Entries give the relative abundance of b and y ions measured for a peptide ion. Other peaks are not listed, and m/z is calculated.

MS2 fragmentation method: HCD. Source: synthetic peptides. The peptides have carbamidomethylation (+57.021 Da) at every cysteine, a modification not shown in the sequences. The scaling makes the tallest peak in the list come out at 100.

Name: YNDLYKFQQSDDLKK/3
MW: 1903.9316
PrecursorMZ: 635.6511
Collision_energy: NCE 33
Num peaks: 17
147.113 54 y1
275.208 42 y2
388.292 41 y3
503.319 31 y4
554.785 10 y9++
618.346 28 y5
618.833 13 y10++
700.364 14 y11++
705.378 96 y6
756.906 9 y12++
797.383 20 b6
814.420 46 y13++
833.436 61 y7
871.441 30 y14++
944.451 51 b7
961.495 32 y8
1108.563 100 y9

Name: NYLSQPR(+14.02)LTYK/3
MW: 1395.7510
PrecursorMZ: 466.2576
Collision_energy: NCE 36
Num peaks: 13
147.113 41 y1
278.114 9 b2
310.176 18 y2
391.198 6 b3
396.242 38 y6++
411.224 5 y3
460.272 3 y7++
503.788 73 y8++
524.308 2 y4
560.330 25 y9++
791.477 100 y6
919.536 10 y7
1006.568 35 y8

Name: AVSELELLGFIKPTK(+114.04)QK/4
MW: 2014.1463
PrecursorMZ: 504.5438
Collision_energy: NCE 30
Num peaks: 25
147.113 4 y1
171.113 13 b2
258.145 2 b3
275.171 1 y2
358.208 2 y5++
368.557 2 y8+++
387.187 4 b4
422.256 10 y6++
478.798 7 y7++
500.271 5 b5
552.332 13 y8++
580.843 100 y9++
629.314 16 b6
637.385 31 y10++
693.927 18 y11++
699.406 2 b13++
715.410 40 y5
742.398 10 b7
749.929 3 b14++
758.448 14 y12++
814.990 20 y13++
843.505 11 y6
870.998 2 b15++
956.589 3 y7
1160.679 3 y9

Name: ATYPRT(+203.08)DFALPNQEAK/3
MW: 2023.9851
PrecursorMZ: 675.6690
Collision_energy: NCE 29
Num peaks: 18
147.113 7 y1
173.092 6 b2
218.150 16 y2
343.677 18 y6++
347.193 5 y3
400.219 4 y7++
475.251 5 y4
589.294 7 y5
686.347 100 y6
799.431 15 y7
845.426 16 y13++
870.468 6 y8
926.957 9 y14++
977.481 1 y15++
1017.536 8 y9
1155.532 2 b8
1226.569 4 b9
1339.653 2 b10

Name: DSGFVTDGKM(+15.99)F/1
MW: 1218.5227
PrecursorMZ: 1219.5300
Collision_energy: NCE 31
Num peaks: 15
260.088 13 b3
313.122 57 y2
407.156 100 b4
441.217 40 y3
498.238 77 y4
506.225 50 b5
607.272 28 b6
613.265 44 y5
714.313 60 y6
722.299 21 b7
779.321 17 b8
813.381 16 y7
907.416 29 b9
1054.451 22 b10
1104.503 10 y10

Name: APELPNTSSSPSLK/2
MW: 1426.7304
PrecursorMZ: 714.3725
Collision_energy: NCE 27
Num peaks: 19
147.113 3 y1
169.097 12 b2
260.197 1 y2
298.140 45 b3
411.224 31 b4
444.282 7 y4
509.264 17 y10++
531.314 3 y5
565.806 10 y11++
618.346 3 y6
678.854 22 y13++
705.378 9 y7
806.425 4 y8
920.468 5 y9
984.463 1 b10
1017.521 100 y10
1130.605 9 y11
1259.648 7 y12
1281.632 1 b13